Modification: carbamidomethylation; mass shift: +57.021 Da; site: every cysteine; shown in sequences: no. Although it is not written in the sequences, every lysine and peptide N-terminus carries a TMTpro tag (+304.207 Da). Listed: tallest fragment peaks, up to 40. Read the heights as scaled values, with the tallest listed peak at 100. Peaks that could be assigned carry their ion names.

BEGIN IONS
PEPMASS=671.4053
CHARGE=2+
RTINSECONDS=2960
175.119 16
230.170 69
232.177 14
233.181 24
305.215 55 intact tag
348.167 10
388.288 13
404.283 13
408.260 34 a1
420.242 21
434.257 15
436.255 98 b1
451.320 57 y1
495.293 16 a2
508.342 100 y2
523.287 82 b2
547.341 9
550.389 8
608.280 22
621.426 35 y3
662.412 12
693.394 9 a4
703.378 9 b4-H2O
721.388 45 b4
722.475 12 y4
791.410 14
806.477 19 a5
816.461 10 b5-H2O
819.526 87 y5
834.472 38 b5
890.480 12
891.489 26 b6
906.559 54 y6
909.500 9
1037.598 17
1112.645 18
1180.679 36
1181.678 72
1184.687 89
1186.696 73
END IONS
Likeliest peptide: MSPTIGK
Probability: 0.99
Not ruled out: none
Formula: C47[13C]14H106N10[15N]4O16S
Mass error: -1.7 ppm
Intensity explained: 57%
Cleavages seen: 6 of 6
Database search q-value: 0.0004
Source protein: Exosome RNA helicase MTR4 (MTREX, P42285)
Order not shown by the fragments: none

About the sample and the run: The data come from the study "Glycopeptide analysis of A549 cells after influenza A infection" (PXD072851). Host proteins cross-linked to influenza A haemagglutinin were knocked down by siRNA in A549 cells, and the effect on the host proteome and on haemagglutinin glycosylation after infection was measured. Full proteome and glycopeptide-enriched samples were TMT-labelled, pooled and pre-fractionated before LC-MS/MS; these runs are full-proteome fractions of one TMT set. Experimental condition: organism: Homo sapiens; influenza A virus; strain: A549; material: cells; fraction: F13. Protease for the digest: trypsin. Fragmented using HCD.